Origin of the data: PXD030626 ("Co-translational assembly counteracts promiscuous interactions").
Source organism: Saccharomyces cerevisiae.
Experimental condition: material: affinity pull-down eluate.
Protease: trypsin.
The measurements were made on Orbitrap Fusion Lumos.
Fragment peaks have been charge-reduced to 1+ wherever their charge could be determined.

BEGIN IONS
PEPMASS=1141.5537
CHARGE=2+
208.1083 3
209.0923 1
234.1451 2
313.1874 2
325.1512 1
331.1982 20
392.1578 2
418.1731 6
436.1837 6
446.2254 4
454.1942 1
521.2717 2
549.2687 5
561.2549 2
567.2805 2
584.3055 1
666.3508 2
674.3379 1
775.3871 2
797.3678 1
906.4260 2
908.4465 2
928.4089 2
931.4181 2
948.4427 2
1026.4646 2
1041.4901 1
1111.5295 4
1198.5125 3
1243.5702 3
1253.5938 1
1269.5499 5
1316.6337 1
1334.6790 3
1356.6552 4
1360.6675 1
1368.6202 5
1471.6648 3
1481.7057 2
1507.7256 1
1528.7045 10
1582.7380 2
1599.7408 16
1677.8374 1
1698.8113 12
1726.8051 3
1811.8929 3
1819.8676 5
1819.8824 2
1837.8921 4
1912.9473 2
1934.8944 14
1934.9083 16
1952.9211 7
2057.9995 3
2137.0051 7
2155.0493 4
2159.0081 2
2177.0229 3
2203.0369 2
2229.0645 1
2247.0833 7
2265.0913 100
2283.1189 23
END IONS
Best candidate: no reliable match
Neutral mass: 2281.093 Da